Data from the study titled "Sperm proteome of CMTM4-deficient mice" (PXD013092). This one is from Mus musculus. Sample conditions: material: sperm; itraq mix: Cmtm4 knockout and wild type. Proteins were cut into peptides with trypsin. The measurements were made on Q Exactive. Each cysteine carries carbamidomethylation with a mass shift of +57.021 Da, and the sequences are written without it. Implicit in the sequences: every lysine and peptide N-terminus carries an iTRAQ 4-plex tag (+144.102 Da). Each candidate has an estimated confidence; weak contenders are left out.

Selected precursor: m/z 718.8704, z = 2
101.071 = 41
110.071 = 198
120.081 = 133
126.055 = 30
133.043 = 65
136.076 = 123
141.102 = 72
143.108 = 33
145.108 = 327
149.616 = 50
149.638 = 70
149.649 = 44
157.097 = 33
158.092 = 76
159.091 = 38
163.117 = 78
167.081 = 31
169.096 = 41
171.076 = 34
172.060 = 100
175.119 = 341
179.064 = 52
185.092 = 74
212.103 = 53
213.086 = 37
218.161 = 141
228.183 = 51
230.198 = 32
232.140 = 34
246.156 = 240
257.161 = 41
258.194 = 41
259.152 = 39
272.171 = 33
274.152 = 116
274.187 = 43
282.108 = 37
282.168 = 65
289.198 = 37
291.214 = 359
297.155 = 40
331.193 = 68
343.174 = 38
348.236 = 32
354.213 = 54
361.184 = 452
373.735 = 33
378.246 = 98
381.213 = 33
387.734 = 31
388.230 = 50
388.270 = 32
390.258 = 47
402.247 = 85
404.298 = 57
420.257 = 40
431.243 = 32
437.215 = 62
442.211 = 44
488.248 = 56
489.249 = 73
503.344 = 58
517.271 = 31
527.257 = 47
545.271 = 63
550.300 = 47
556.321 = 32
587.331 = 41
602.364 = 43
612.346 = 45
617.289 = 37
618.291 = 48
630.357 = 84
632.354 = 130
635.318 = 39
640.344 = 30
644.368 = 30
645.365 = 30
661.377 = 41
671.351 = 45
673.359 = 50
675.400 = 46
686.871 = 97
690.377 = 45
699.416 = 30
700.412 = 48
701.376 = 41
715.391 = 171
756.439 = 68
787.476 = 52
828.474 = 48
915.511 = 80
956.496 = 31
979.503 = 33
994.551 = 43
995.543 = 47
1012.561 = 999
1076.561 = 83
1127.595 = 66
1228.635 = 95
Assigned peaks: 175.119: y1 +R, 274.187: y2 +V, 632.354: y6, 979.503: y9 +SIM(ox), 1076.561: y10 +P, 246.156: b1 +T, 361.184: b2 +D, 545.271: b4 +PS, 158.092: y1-NH3, 257.161: y2-NH3, 715.391: y7-CH4SO, 828.474: y8-CH4SO, 915.511: y9-CH4SO, 1012.561: y10-CH4SO, 343.174: b2-H2O, 527.257: b4-H2O, 640.344: b5-H2O, 218.161: a1, 517.271: a4, 686.871: parent-CH4SO²⁺, 145.108: intact tag
Ranking:
* TDPSIM(ox)GGMIVR	98%
PTMs: oxidation on M6
Formula: C57[13C]3H105N16[15N]O19S2
Monoisotopic mass: 1435.7285 Da
Backbone bonds with an ion: 7 of 11
Species: Mus musculus
Neutral mass: 1435.726 Da
Stretches of unproven order: I5-M6, G7-I10